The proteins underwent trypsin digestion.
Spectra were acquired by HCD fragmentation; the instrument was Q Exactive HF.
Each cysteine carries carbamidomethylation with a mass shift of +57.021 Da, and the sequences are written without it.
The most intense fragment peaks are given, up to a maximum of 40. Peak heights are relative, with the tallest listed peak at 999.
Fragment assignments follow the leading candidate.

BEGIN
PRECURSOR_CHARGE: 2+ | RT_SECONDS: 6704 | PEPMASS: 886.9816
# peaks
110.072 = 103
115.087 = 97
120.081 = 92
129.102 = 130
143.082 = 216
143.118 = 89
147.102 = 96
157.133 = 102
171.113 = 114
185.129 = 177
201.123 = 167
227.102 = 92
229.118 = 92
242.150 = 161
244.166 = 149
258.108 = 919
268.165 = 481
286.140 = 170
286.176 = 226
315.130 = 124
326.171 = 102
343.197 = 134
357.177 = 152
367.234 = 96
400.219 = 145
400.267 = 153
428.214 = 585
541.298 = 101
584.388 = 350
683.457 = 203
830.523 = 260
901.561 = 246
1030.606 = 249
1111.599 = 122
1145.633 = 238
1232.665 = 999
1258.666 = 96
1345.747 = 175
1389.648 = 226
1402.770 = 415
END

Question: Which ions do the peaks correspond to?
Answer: 244.17 is y2, 400.27 is y3, 584.39 is y5, 683.46 is y6, 830.52 is y7, 901.56 is y8, 1030.61 is y9, 1145.63 is y10, 1232.67 is y11, 1345.75 is y12, 1402.77 is y13, 143.08 is b2, 258.11 is b3, 428.21 is b5, 541.30 is b6, 129.10 is y1-H2O, 115.09 is a2, 400.22 is a5, 143.12 is internal LG-CO, 157.13 is internal AL-CO, 171.11 is internal LG, 185.13 is internal AL, 201.12 is internal IS, 229.12 is internal DL, 286.14 is internal DLG, 357.18 is internal ADLG, 120.08 is imm(F)

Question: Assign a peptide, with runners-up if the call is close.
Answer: AADLGISDEAFVALRPK
Confidence: secure, 99%